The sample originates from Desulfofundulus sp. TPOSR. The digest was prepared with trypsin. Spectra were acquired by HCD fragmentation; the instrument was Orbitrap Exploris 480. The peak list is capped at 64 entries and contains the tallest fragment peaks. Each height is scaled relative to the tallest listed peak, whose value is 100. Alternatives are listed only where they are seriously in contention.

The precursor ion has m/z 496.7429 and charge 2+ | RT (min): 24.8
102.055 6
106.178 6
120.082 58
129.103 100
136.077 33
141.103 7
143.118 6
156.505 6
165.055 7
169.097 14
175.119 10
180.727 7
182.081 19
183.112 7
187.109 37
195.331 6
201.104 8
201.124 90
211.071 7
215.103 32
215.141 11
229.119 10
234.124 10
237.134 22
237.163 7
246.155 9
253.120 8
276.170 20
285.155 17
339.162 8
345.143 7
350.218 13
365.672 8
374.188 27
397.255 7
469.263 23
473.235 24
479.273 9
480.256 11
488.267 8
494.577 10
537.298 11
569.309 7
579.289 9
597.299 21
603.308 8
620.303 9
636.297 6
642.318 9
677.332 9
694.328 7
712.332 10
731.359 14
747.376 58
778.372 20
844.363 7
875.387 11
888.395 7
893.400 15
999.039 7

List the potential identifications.
1. VDTGFKYY, probability 99%

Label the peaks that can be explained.
immonium F at 120.082, immonium Y at 136.077, y1 at 182.081, a2 at 187.109, b2 at 215.103, y5^2 at 339.162, y2 at 345.143, y3 at 473.235, y4 at 620.303, y5 at 677.332, y6 at 778.372, y7-18 at 875.387, y7 at 893.400

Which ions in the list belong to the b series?
b2.

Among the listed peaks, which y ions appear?
y1, y2, y3, y4, y5, y6 and y7.